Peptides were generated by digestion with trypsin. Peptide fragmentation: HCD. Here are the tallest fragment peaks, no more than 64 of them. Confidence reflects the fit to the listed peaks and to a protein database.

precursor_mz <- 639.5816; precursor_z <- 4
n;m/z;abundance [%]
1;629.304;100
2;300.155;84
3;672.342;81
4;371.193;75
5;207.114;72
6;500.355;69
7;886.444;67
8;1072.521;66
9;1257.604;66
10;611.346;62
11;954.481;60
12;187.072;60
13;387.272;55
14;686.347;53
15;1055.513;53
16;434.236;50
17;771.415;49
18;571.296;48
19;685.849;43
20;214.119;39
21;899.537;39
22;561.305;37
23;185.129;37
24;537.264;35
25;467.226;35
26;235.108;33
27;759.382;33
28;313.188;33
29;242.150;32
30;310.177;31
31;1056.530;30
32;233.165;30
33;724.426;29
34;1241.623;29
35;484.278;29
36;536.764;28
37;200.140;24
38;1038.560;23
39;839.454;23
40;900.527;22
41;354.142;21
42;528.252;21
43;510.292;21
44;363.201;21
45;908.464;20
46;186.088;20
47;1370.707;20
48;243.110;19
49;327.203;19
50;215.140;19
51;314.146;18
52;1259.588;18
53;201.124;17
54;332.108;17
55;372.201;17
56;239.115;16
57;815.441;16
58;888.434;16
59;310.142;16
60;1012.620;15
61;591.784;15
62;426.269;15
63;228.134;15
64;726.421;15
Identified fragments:
363.201	y3 +TSR
434.236	y4 +A
571.296	y5 +H
672.342	y6 +T
771.415	y7 +V
886.444	y8 +D
1072.521	y9 +W
536.764	y9²⁺
1257.604	y11 +GQ
629.304	y11²⁺
685.849	y12²⁺ +I
759.382	y13²⁺ +F
187.072	b2 +DA
300.155	b3 +L
371.193	b4 +A
484.278	b5 +L
1038.560	b10
528.252	y9-NH3²⁺
591.784	y10-H2O²⁺
185.129	int AL
186.088	int AN
201.124	int VT
239.115	int TH
242.150	int LQ
243.110	int NQ
313.188	int ALQ
314.146	int ANQ
426.269	int LALQ
537.264	y9²⁺+i
686.347	y12²⁺+i
Peptide: DALALQIANQFIGQWDVTHATSR
How sure: 99%
Monoisotopic mass: 2554.2928 Da | Backbone bonds with an ion: 14 of 22 | Measured neutral mass: 2554.297 Da | Stretches of unproven order: D1-A2, Q6-Q10, G13-Q14, T21-R23
Another precursor seems to contribute: SFVNLLSVTDDITSLYK, 3+, precursor 639.01. Ions: b2 235.108, y2 310.177, y4 510.292, b5 561.305, y5 611.346, y6 724.426, y7 839.454, y8 954.481, y11 1241.623